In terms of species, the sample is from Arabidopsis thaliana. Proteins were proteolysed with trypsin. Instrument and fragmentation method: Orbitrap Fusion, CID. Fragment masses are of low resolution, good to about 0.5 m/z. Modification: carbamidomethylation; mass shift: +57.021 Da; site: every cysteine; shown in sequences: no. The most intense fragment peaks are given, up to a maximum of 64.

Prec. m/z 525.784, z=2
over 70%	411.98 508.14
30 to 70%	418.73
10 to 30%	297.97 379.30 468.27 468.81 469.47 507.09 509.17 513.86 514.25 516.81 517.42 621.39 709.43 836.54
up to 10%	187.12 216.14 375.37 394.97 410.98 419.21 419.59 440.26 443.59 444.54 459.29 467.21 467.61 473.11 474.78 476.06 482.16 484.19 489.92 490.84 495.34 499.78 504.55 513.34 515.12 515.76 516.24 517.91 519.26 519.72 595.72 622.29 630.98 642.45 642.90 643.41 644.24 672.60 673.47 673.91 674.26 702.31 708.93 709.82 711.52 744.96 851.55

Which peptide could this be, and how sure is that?
#1 DVSKLEGFR: 0.99

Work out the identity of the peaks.
187.12 a2; 379.30 y3; 418.73 y7++; 468.27 y8++; 508.14 y4; 509.17 y4 M+1; 516.81 prec-H2O++; 621.39 y5; 622.29 y5 M+1; 672.60 b6; 711.52 b7-H2O; 836.54 y7

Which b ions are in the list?
b6.